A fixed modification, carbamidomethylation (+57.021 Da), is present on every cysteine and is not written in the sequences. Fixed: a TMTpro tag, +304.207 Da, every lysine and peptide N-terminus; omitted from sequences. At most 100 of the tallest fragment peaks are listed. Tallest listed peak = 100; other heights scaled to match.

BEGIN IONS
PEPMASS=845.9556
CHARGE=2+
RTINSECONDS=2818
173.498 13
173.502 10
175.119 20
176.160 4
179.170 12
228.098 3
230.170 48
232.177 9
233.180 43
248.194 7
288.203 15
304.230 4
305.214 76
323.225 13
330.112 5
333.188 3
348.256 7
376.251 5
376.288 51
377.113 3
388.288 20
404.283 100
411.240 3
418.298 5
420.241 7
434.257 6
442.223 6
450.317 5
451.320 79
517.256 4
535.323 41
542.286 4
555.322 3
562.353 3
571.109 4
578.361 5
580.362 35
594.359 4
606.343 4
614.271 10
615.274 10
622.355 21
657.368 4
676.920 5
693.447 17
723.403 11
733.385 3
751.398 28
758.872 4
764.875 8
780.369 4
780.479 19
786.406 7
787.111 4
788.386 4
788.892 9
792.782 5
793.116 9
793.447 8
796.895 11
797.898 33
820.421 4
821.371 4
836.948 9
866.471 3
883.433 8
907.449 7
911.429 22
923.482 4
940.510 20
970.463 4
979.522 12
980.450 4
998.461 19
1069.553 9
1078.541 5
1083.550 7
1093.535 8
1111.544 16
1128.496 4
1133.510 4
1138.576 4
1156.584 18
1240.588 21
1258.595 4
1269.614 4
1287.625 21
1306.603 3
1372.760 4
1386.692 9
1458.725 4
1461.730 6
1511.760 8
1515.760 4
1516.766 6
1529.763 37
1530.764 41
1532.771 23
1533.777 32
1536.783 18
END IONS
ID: VMSECSLEK, high
Modifications: only the fixed ones | Precursor error: +2.3 ppm | Matched intensity: 51% | Bonds covered: 8 of 8 | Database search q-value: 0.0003 | Precursor neutral mass: 1689.897 Da | Order not fixed by the main ion series: none
Assigned peaks:
intact tag	305.214
a1	376.288
int. SEC	377.113
b1	404.283
y1	451.320
b2	535.323
y2-H2O	562.353
y2	580.362
a3	594.359
b3	622.355
y3	693.447
a4	723.403
b4-H2O	733.385
b4	751.398
y4	780.479
precursor-H2O²⁺	836.948
a5	883.433
b5	911.429
y5-NH3	923.482
y5	940.510
a6	970.463
b6-H2O	980.450
b6	998.461
y6	1069.553
a7	1083.550
b7-H2O	1093.535
b7	1111.544
y7-H2O	1138.576
y7	1156.584
b8	1240.588
y8-H2O	1269.614
y8	1287.625

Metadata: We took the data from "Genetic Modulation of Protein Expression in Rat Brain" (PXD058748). Taxon: Rattus norvegicus. The sample: material: whole brain. Peptides were generated by digestion with trypsin. Data were collected with HCD fragmentation on Orbitrap Fusion.